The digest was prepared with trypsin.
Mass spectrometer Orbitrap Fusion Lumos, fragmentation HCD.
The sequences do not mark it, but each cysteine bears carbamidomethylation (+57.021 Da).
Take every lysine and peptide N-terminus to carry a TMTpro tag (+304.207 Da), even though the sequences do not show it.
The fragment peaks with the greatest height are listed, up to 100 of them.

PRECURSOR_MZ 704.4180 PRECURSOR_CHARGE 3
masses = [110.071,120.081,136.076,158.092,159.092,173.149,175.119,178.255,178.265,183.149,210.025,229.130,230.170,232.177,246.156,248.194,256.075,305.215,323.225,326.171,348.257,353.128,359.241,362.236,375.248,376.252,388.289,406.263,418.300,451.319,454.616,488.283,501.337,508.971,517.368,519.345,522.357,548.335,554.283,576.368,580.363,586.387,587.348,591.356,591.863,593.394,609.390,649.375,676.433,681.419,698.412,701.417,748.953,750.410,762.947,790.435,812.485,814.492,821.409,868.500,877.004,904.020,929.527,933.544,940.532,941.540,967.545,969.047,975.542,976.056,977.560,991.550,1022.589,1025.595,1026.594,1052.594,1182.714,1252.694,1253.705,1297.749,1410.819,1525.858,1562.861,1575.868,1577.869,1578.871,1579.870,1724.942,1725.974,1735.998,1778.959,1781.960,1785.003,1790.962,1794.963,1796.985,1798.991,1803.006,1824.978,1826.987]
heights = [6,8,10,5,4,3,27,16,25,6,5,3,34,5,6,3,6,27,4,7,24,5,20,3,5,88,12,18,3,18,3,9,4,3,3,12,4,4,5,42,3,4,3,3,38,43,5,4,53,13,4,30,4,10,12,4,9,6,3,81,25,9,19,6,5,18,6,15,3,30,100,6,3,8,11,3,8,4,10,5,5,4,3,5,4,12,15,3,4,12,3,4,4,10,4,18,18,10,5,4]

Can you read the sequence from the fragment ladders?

Taking the precursor at m/z 704.4180 with its charge of 3+, we get a neutral mass of 2110.232 Da.

In the y series, reading runs from the C-terminus and begins at water plus a proton (19.018):
y1 175.119: +156.101 = R
y2 246.156: +71.037 = A
y3 359.241: +113.085 = L/I
y4 488.283: +129.042 = E
y5 587.348: +99.065 = V
y6 750.410: +163.062 = Y
y7 1182.714: +432.304 = K(+304.21)
y8 1297.749: +115.035 = D
y9 1410.819: +113.070 = L/I
y10 1525.858: +115.039 = D
y12 1735.998: +210.140 = a gap (could be L/I + P, in either order)
Difference between MH+ and the last y ion: 375.24 = A with the terminal +304.21

Series: b; read from: N-terminus; start: a proton (1.007):
b1 376.252: +375.245 = A with the terminal +304.21
b3 586.387: +210.135 = a gap (could be L/I + P, in either order)
b4 701.417: +115.030 = D
b5 814.492: +113.075 = L/I
b6 929.527: +115.035 = D

Combined: A[210.135 Da]DLDKYVELAR. These steps give only the mass of each gap. L is written for L/I.

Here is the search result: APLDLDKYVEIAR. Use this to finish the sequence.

Gap 210.135 -> PL (210.137)
Total: 2110.228 Da calculated, 2110.232 Da from the precursor.

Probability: 0.99
Annotation:
Imm-Y 136.076
y1-NH3 158.092
y1 175.119
y2-NH3 229.130
y2 246.156
whole tag 305.215
int. PLD 326.171
a1 348.257
y3 359.241
b1 376.252
y4 488.283
int. PLDLD 554.283
b3 586.387
y5 587.348
y7²⁺ 591.863
y8²⁺ 649.375
b7²⁺ 681.419
parent-H2O³⁺ 698.412
b4 701.417
y6 750.410
b8²⁺ 762.947
b9²⁺ 812.485
b5 814.492
y12²⁺ 868.500
b10²⁺ 877.004
b6 929.527
b11²⁺ 933.544
y7 1182.714
y8 1297.749
y9 1410.819
y10 1525.858
y12 1735.998